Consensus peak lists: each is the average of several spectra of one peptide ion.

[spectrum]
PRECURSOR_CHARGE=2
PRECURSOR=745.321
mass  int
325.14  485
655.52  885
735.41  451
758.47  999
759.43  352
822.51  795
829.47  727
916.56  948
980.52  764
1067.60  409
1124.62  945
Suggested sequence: S[Phospho]PTGSSASASAALM[Oxidation]R (high, 90%)
Modifications: phosphorylation on S1 and oxidation on M14
Formula: C55H97N18O26PS
Share of listed intensity explained: 50%
Bond coverage: 5 of 14
Stretches of unproven order: S1-T3, S6-A7, A9-R15
Peak assignments:
325.14 → b4-H3PO4
735.41 → y7
822.51 → y8
980.52 → y10
1067.60 → y11
1124.62 → y12

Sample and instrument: The sample was sourced from Zea mays. Which fragmentation method? HCD. Fragment masses are of low resolution, good to about 0.5 m/z.